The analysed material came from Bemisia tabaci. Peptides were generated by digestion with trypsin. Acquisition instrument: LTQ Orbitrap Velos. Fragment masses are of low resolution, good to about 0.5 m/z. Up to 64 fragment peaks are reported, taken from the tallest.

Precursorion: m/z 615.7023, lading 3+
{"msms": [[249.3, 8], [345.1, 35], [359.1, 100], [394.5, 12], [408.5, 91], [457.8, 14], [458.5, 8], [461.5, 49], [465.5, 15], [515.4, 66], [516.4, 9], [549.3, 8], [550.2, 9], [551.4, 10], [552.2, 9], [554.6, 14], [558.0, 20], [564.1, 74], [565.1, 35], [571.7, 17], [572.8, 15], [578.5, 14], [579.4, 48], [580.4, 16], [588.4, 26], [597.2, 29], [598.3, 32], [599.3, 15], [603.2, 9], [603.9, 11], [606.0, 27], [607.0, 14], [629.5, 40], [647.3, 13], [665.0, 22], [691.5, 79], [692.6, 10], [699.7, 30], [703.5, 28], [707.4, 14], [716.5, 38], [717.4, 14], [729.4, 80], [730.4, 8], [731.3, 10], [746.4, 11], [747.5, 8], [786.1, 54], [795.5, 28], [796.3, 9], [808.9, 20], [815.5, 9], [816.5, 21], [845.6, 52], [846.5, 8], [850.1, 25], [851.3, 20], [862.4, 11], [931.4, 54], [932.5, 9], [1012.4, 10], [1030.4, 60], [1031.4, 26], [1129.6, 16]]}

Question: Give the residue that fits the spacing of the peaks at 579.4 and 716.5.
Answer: The gap amounts to 137.1; the matching residue is histidine (H) at residue mass 137.1.

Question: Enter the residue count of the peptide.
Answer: 16 amino acid residues.

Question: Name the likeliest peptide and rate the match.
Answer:
1) VRPLLHVVDIDAELKK: very strong

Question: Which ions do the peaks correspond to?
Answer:
mz,ion
408.5,b7²⁺ or y7²⁺
515.4,b9²⁺
551.4,a5
579.4,b5
580.4,b5 iso1
588.4,y5
629.5,b11²⁺
665.0,b12²⁺
703.5,y6
716.5,b6
717.4,b6 iso1
729.4,b13²⁺
786.1,b14²⁺
795.5,y14²⁺
815.5,b7
816.5,y7
850.1,b15²⁺
931.4,y8
932.5,y8 iso1
1030.4,y9
1031.4,y9 iso1
1129.6,y10

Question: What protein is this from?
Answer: Myosin heavy chain, muscle (BEMITA_LOCUS1370, A0A9P0A0Z4), residues 838 to 853.

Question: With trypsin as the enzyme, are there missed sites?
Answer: The peptide has 1, after K15.

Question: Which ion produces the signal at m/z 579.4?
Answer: m/z 579.4 corresponds to b5, i.e. the first 5 residues (VRPLL), charge 1+.